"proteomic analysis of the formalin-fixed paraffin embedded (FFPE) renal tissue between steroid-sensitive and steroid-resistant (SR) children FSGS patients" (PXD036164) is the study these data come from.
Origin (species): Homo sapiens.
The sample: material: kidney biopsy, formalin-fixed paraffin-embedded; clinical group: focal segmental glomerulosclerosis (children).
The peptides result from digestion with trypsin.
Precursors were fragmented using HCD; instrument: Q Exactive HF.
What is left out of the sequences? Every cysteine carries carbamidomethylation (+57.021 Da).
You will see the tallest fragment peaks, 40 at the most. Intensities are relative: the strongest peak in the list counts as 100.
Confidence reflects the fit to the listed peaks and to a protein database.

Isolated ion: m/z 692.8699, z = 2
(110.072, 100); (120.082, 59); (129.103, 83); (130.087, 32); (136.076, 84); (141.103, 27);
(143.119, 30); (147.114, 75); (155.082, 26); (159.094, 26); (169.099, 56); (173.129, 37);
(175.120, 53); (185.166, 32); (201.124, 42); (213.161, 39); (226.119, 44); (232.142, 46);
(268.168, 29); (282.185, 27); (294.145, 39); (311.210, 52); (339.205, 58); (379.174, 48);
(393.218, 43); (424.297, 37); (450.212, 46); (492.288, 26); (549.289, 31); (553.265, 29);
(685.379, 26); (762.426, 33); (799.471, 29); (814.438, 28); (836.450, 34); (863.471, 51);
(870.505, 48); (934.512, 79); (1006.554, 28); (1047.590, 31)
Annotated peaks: 147.11 (y1), 553.27 (y5), 836.45 (y8), 1006.55 (y10), 379.17 (b3), 450.21 (b4), 129.10 (y1-H2O), 130.09 (y1-NH3), 110.07 (H immonium), 136.08 (Y immonium)
Best candidate: (+27.99)-VNHAVLAVGYGEK - speculative, 30%; alternatively another sequence or form - fair, 70%
Precursor neutral mass: 1383.725 Da